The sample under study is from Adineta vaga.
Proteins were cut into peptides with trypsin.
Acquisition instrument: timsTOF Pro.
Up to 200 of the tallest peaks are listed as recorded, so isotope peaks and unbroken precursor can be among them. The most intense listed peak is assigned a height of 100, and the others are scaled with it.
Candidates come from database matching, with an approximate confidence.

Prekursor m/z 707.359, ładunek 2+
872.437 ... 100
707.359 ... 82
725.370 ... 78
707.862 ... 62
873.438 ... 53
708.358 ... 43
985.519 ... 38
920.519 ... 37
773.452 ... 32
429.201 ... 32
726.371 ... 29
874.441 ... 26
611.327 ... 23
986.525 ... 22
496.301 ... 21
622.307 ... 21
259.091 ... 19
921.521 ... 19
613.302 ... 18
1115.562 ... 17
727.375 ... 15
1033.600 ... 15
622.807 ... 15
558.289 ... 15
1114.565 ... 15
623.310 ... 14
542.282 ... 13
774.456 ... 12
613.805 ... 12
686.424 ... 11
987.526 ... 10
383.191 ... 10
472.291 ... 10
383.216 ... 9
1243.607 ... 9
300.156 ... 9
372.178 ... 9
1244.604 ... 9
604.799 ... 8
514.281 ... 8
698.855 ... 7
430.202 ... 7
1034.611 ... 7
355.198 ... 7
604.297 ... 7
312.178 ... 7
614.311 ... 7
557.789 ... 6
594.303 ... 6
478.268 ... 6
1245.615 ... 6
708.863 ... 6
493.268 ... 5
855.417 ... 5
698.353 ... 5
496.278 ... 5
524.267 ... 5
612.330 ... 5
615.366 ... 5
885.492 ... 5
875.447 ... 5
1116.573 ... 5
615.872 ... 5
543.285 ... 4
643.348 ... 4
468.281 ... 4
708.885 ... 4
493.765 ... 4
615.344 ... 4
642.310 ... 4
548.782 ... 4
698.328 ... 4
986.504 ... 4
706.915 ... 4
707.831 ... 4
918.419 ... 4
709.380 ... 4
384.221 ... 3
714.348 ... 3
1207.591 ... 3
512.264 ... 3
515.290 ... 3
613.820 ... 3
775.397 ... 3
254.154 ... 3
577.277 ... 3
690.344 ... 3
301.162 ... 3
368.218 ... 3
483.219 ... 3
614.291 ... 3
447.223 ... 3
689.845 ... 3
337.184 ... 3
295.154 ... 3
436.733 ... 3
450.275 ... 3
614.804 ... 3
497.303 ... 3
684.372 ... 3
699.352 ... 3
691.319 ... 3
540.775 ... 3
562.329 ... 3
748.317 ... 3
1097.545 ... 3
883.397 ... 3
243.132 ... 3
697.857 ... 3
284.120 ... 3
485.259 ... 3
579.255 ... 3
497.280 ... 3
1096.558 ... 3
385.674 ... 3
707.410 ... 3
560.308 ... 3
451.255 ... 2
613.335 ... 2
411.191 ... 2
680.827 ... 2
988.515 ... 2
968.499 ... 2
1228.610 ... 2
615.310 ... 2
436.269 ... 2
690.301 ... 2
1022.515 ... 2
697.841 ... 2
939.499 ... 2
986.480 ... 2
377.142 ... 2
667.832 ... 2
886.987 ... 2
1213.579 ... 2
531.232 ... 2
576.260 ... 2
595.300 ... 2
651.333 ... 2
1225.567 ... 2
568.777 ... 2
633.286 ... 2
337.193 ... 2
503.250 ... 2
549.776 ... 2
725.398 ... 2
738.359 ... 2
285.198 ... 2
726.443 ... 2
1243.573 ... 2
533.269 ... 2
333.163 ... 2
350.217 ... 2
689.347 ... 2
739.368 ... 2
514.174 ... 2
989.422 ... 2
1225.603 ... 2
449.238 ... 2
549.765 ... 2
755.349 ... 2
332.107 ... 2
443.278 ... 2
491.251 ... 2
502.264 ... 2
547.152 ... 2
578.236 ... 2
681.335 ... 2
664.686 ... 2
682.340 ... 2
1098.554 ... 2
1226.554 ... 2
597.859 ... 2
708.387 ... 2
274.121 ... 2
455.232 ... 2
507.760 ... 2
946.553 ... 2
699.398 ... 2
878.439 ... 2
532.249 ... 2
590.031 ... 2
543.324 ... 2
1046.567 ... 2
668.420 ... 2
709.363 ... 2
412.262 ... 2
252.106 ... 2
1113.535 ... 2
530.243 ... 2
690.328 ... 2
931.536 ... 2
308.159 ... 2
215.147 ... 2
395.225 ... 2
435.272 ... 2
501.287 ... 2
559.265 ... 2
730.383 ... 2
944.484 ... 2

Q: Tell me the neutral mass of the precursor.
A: The calculation (m/z − 1.00728) × 2 returns 1412.703 Da.

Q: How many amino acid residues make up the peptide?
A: Peptide length = 12 residues.

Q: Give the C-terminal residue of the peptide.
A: Arginine, R.

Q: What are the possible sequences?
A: GIEELFNDLAHR
Estimated probability: 99%

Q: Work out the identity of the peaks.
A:
y7 872.437
parent²⁺ 707.359
y6 725.370
parent²⁺ M+1 707.862
y7 M+1 873.438
parent²⁺ M+2 708.358
y8 985.519
b4 429.201
y6 M+1 726.371
y7 M+2 874.441
y5 611.327
y8 M+1 986.525
y4 496.301
y10²⁺ 622.307
int. EE 259.091
y10-H2O²⁺ 613.302
y9 M+1 1115.562
y6 M+2 727.375
y10²⁺ M+1 622.807
y9 1114.565
y10²⁺ M+2 623.310
b5 542.282
y10-H2O²⁺ M+1 613.805
y8 M+2 987.526
y3 383.216
y10 1243.607
b3 300.156
int. IEE 372.178
y10 M+1 1244.604
parent-NH3²⁺ 698.855
b4 M+1 430.202
y2 312.178
y10-H2O²⁺ M+2 614.311
y9²⁺ 557.789
y5-NH3 594.303
y10 M+2 1245.615
parent²⁺ M+3 708.863
y8²⁺ 493.268
y7-NH3 855.417
parent-H2O²⁺ 698.353
b5-H2O 524.267
y5 M+1 612.330
y7 M+3 875.447
y9 M+2 1116.573
b5 M+1 543.285
y8²⁺ M+1 493.765
y9-H2O²⁺ 548.782
b8 918.419
y3 M+1 384.221
b3 M+1 301.162
y2-NH3 295.154
y4 M+1 497.303
parent-NH3²⁺ M+1 699.352
y9-NH3 1097.545
int. IE 243.132
int. IEEL 485.259
y9-H2O 1096.558
y5 M+2 613.335
b4-H2O 411.191
y8-NH3 968.499
b6 689.347
y10-H2O 1225.603
y9-NH3 M+1 1098.554

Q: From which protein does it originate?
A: Ras-related protein Rab-21 (IZO911_LOCUS40775, A0A815MT81, Adineta steineri), residues 155 to 166 (not unique: other genes encoding it, 4).